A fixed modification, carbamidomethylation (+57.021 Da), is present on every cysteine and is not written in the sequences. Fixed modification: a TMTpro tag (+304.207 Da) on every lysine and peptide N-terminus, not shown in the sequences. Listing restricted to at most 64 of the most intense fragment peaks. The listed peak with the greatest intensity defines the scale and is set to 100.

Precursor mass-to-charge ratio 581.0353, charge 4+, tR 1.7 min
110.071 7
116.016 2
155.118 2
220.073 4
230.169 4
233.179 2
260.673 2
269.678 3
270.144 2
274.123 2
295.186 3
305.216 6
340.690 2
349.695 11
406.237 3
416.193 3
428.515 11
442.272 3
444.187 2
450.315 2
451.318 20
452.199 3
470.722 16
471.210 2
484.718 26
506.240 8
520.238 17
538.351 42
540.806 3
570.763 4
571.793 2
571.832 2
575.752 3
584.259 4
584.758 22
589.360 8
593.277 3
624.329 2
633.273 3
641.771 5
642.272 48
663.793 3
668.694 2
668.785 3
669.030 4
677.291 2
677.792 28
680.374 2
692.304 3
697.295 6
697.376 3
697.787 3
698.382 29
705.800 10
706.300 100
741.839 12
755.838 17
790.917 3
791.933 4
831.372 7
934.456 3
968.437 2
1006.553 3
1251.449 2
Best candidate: HNCDHAEDAGVICSK
Probability correct: 0.99
Mods: only the fixed ones | Elemental formula: C83[13C]14H155N25[15N]4O32S2 | Calculated monoisotopic mass: 2320.1185 Da | Precursor error: -2.8 ppm | Protein match: Scavenger receptor cysteine-rich type 1 protein M130 (CD163, Q86VB7) | Position in protein: 246-260 | Residues the ladder does not order: N2-D4
Ion assignments:
y1	451.32
y2	538.35
y2++	269.68
y3	698.38
y3++	349.70
y4++	406.24
y14++++	470.72
b1	442.27
b4	831.37
b4++	416.19
b5	968.44
b5++	484.72
b6++	520.24
b7++	584.76
b8++	642.27
b8+++	428.52
b9++	677.79
b9+++	452.20
b10++	706.30
b10+++	471.21
b11++	755.84
y2-H2O++	260.67
y3-H2O	680.37
y3-H2O++	340.69
b2-NH3++	270.14
b7-H2O++	575.75
b8-H2O++	633.27
b9-H2O++	668.79
b10-H2O++	697.30
b10-NH3++	697.79
internal-IC	274.12
H immonium	110.07
intact tag	305.22

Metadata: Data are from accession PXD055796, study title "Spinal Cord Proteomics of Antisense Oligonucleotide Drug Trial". The sample originates from Homo sapiens. Sample details: run type: fraction series; material: spinal cord tissue; extract: high-pH reversed-phase peptide fraction; fraction: 54. The digestion used trypsin. Acquisition: HCD on Orbitrap Astral.